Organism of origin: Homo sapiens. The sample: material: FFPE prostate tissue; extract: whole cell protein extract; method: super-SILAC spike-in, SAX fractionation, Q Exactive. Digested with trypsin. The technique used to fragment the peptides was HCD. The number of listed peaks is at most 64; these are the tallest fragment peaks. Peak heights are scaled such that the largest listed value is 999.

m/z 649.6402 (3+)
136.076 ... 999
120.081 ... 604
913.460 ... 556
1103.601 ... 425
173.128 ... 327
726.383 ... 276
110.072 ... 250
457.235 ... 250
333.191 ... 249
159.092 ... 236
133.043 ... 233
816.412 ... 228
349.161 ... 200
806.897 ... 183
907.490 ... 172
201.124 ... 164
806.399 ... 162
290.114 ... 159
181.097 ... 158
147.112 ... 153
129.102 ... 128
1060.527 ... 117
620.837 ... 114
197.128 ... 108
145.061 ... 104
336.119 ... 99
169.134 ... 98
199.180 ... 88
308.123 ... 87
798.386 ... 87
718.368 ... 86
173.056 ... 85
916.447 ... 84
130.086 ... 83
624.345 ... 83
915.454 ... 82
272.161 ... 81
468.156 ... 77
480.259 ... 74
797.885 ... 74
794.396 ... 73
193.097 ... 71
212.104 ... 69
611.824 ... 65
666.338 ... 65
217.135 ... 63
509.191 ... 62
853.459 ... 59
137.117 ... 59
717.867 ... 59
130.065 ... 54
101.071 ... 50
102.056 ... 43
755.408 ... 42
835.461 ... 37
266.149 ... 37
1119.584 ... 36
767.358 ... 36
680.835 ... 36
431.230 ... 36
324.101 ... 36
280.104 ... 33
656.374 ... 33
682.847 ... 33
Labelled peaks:
136.076 → imm(Y)
120.081 → imm(F)
1103.601 → y8
726.383 → y11^2+
110.072 → imm(H)
333.191 → y2
159.092 → imm(W)
133.043 → imm(C(cam))
349.161 → int(PNH)
806.897 → y12^2+ iso1
907.490 → y6
806.399 → y12^2+
147.112 → y1
129.102 → y1-H2O
620.837 → y9^2+
197.128 → int(PV)
145.061 → a2
336.119 → b3
169.134 → int(PV-CO)
308.123 → a3
798.386 → y12-NH3^2+ iso1
718.368 → y11-NH3^2+ iso1
173.056 → b2
916.447 → y14^2+
130.086 → y1-NH3
480.259 → y3
797.885 → y12-NH3^2+
794.396 → y5
212.104 → int(PN)
666.338 → y4
509.191 → int(C(cam)PNH)
717.867 → y11-NH3^2+
101.071 → imm(Q)
324.101 → int(YC(cam))
Top candidate: N(deam)GYC(cam)PNHPVIQWFWK
Posterior probability: 99%
Close rivals: none
Calculated mass: 1945.8934 Da; Backbone bonds with an ion: 12 of 14; Taxon: Homo sapiens; Observed mass: 1945.899 Da